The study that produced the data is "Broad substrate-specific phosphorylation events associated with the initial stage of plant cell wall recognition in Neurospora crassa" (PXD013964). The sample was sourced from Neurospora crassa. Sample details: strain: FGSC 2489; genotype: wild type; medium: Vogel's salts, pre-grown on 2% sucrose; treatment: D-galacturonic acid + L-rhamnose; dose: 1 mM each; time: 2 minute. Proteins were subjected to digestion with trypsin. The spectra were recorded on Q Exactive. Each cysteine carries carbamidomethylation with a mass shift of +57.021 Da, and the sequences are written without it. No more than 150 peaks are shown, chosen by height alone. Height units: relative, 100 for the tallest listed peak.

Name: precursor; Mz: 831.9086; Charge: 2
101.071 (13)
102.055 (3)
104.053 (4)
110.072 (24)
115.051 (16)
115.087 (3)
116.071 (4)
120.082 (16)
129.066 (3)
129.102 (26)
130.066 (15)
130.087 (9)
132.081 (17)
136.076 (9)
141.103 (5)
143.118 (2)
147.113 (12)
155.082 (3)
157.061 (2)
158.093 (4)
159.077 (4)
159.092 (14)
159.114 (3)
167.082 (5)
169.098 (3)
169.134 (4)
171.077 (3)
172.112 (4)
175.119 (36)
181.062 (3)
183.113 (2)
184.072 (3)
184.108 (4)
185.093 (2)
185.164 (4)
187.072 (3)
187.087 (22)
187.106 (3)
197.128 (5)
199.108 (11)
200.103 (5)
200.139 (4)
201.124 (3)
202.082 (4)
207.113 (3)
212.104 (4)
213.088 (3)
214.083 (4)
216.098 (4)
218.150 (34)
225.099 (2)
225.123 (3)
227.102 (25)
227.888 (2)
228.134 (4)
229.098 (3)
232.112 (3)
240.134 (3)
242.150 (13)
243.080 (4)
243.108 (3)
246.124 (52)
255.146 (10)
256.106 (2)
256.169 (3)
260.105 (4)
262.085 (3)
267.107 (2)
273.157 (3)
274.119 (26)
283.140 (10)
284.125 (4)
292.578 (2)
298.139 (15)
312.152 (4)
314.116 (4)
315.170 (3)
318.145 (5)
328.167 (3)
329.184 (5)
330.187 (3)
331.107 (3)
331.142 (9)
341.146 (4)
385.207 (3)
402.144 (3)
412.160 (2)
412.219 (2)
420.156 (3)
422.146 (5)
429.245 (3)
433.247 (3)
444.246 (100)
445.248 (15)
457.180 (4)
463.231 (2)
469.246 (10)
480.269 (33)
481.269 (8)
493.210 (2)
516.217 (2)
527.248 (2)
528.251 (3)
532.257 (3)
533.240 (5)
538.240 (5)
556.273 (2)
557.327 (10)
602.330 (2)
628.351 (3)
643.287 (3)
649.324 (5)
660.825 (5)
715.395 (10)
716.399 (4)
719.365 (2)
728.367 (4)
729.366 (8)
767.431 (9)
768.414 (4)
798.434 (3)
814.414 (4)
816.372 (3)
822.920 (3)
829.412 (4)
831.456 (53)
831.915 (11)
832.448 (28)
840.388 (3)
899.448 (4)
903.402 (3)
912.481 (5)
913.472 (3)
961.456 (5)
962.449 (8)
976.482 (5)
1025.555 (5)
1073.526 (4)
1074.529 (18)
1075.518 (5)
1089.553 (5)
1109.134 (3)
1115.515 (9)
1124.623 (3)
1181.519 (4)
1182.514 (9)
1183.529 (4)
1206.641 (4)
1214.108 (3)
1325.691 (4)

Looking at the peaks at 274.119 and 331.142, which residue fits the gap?
Measured gap 57.023 versus residue mass 57.021: a match to glycine (G).

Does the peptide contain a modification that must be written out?
Yes, the following: oxidation on M9.

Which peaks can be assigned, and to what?
444.246 y4 | 246.124 a2 | 218.150 y2 | 129.102 y1-H2O | 274.119 b2 | 445.248 y4 isotope | 298.139 int(PEA) | 159.092 immonium W | 147.113 y1 | 831.915 precursor++ | 715.395 y7 | 557.327 y5 | 331.142 b3 | 130.087 y1-NH3 | 976.482 y9 | 1089.553 y10 | 912.481 y9-CH4SO | 329.184 y3-H2O | 202.082 int(GGS) | 716.399 y7 isotope | 200.139 y2-H2O | 104.053 immonium M | 457.180 b5-H2O | 798.434 y8-CH4SO | 420.156 int(NM(+15.99)SA) | 822.920 precursor-H2O++ | 184.072 int(GGS-H2O) | 102.055 immonium E | 201.124 y2-NH3 | 256.106 b2-H2O

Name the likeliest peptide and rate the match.
SWGGSVINM(+15.99)SALPEAK
Certainty: 0.99

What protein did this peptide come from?
S-methyl-5'-thioadenosine phosphorylase (NCU03963, Q7RZA5), residues 189 to 204.